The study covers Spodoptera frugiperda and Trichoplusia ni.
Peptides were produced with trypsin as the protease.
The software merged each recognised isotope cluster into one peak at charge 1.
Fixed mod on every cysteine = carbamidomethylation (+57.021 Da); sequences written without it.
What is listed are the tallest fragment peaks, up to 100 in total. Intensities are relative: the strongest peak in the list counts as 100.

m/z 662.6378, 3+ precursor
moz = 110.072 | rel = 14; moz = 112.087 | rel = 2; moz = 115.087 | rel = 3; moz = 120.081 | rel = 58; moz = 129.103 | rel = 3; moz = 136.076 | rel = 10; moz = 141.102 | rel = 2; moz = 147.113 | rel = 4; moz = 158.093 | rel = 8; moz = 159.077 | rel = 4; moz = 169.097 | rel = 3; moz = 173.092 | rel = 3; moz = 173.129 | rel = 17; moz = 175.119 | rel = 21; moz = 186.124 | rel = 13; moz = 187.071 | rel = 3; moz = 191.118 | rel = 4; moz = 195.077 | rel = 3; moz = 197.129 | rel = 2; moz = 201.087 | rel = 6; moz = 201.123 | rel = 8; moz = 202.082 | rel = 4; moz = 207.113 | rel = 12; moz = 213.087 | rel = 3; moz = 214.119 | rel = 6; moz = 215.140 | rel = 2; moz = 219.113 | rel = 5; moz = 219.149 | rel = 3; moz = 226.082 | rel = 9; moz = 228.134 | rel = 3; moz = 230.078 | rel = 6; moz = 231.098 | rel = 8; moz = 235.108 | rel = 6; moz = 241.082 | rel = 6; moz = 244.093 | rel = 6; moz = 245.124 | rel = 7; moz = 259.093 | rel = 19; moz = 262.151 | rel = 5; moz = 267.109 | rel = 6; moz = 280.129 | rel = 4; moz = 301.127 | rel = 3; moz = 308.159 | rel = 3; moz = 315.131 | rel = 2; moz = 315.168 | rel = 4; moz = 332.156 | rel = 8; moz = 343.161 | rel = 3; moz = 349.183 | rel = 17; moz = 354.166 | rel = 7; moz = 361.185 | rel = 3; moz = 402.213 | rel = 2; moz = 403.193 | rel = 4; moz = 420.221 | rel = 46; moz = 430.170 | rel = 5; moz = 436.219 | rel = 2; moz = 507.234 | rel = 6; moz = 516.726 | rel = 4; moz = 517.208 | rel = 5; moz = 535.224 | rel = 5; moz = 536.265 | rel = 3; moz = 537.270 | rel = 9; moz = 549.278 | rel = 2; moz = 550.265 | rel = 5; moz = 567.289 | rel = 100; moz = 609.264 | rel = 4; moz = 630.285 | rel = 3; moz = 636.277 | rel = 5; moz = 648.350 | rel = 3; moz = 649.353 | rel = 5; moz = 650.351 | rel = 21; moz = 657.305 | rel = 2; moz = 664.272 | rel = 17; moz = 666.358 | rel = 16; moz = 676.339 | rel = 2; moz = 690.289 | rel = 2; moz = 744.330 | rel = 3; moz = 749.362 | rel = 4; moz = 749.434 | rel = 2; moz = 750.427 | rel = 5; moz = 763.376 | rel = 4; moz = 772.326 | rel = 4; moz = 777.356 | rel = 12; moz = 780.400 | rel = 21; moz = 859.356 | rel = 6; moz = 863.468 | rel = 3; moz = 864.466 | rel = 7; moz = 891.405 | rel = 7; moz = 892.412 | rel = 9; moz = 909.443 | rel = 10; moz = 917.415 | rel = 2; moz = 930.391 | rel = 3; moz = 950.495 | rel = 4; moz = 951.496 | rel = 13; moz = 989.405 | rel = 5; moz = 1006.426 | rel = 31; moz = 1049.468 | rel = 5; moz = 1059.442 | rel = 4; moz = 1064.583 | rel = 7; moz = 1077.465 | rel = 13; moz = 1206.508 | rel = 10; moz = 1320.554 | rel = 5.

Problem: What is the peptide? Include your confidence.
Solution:
1. FSYHEINDAENVFASSR: confident, 99%

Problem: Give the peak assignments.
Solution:
y1: 175.12
y2: 262.15
y3: 349.18
y4: 420.22
y5: 567.29
y6: 666.36
y7: 780.40
y8: 909.44
b2: 235.11
b5: 664.27
b6: 777.36
b7: 891.41
b8: 1006.43
b9: 1077.47
b10: 1206.51
b11: 1320.55
y1-NH3: 158.09
y2-NH3: 245.12
y3-NH3: 332.16
y4-H2O: 402.21
y4-NH3: 403.19
y5-H2O: 549.28
y5-NH3: 550.27
y6-H2O: 648.35
y7-NH3: 763.38
y8-NH3: 892.41
b8-NH3: 989.41
a2: 207.11
a5: 636.28
a6: 749.36
a9: 1049.47
int. AS: 159.08
int. AE-CO: 173.09
int. NV-CO: 186.12
int. DA: 187.07
int. FA-CO: 191.12
int. AE: 201.09
int. ND-CO: 202.08
int. NV: 214.12
int. FA: 219.11
int. EN-H2O: 226.08
int. IN: 228.13
int. ND: 230.08
int. EN: 244.09
int. HE: 267.11
int. YH: 301.13
int. AEN: 315.13
int. IND: 343.16
int. NVF: 361.19
int. YHE: 430.17
int. SYHE: 517.21
H immonium: 110.07
R-NH3 immonium: 112.09
F immonium: 120.08
Y immonium: 136.08

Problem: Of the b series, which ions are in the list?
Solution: b2, b5, b6, b7, b8, b9, b10 and b11.

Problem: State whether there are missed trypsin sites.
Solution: None present.

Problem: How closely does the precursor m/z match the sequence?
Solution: Calc. m/z 662.6378, error 0.0 ppm.

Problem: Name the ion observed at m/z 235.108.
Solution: The peak at m/z 235.108 comes from b2, that is, the first 2 residues (FS), charge 1+.